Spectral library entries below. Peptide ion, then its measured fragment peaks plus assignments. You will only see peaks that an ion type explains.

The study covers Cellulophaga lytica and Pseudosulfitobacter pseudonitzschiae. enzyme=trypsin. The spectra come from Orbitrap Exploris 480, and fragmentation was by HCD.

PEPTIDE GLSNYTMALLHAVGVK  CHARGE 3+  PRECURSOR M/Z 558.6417
* 129.102 [9%] = y1-H2O
* 136.076 [15%] = Imm-Y
* 143.118 [100%] = a2
* 147.113 [19%] = y1
* 171.113 [30%] = b2
* 202.083 [27%] = int. SN
* 205.101 [7%] = int. TM-CO
* 233.094 [6%] = int. TM
* 305.688 [7%] = y6++
* 402.275 [9%] = y4
* 466.194 [7%] = int. SNYT
* 473.307 [9%] = y5
* 519.812 [20%] = y10++
* 552.638 [6%] = p-H2O+++
* 570.336 [21%] = y11++
* 651.865 [24%] = y12++
* 723.453 [26%] = y7
* 836.537 [26%] = y8
* 907.575 [39%] = y9
* 1139.663 [26%] = y11
Conf.: very strong, 99%

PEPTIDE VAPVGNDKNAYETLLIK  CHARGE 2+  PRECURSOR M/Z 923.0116
* 129.102 [5%] = y1-H2O
* 136.076 [4%] = Imm-Y
* 143.118 [3%] = a2
* 147.113 [7%] = y1
* 260.197 [9%] = y2
* 268.166 [5%] = b3
* 373.281 [7%] = y3
* 483.221 [6%] = int. PVGND
* 587.411 [4%] = y5
* 629.808 [4%] = b12++
* 671.325 [9%] = b13-H2O++
* 680.332 [9%] = b13++
* 727.867 [6%] = b14-H2O++
* 736.873 [4%] = b14++
* 739.896 [12%] = y13++
* 828.954 [4%] = y15-H2O++
* 829.448 [9%] = y15-NH3++
* 837.959 [100%] = y15++
* 873.478 [16%] = y16++
* 914.497 [5%] = p-NH3++
* 950.564 [3%] = y8
* 1064.602 [7%] = y9
* 1192.698 [5%] = y10
* 1421.756 [4%] = y12
* 1478.789 [9%] = y13
Conf.: very strong, 99%

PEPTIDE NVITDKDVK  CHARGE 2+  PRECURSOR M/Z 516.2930
* 129.102 [100%] = y1-H2O
* 130.086 [15%] = y1-NH3
* 147.113 [33%] = y1
* 186.124 [75%] = a2
* 214.119 [33%] = b2
* 246.181 [27%] = y2
* 409.732 [10%] = y7++
* 460.205 [8%] = int. TDKD
* 489.304 [6%] = y4
* 705.379 [39%] = y6
* 786.401 [14%] = b7
* 818.463 [73%] = y7
* 885.464 [8%] = b8
Conf.: very strong, 99%

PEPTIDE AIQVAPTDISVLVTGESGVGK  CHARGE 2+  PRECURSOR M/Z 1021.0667
* 101.071 [18%] = Imm-Q
* 129.103 [5%] = y1-H2O
* 157.134 [12%] = a2
* 185.129 [16%] = b2
* 200.140 [8%] = int. QV-CO
* 204.135 [5%] = y2
* 228.135 [15%] = int. QV
* 242.151 [10%] = int. IQ
* 270.146 [3%] = int. APT
* 285.194 [3%] = a3
* 299.172 [15%] = int. QVA
* 313.187 [100%] = b3
* 314.135 [6%] = int. PTD
* 341.221 [3%] = int. IQV
* 369.216 [4%] = int. VAPT
* 412.256 [61%] = b4
* 427.222 [7%] = int. PTDI
* 447.261 [8%] = y5
* 455.300 [13%] = a5
* 466.268 [4%] = b5-NH3
* 483.293 [32%] = b5
* 613.320 [3%] = int. PTDISV
* 633.324 [11%] = y7
* 734.368 [30%] = y8
* 779.923 [10%] = y16++
* 815.445 [5%] = y17++
* 833.435 [19%] = y9
* 909.506 [3%] = b9
* 919.999 [4%] = y19-H2O++
* 920.497 [5%] = y19-NH3++
* 946.522 [20%] = y10
* 1045.593 [6%] = y11
* 1132.621 [23%] = y12
* 1245.707 [10%] = y13
* 1360.733 [6%] = y14
* 1461.778 [3%] = y15
* 1540.829 [5%] = y16-H2O
* 1558.836 [90%] = y16
* 1629.876 [21%] = y17
* 1630.867 [25%] = y17 iso1
* 1728.927 [5%] = y18
Conf.: very strong, 99%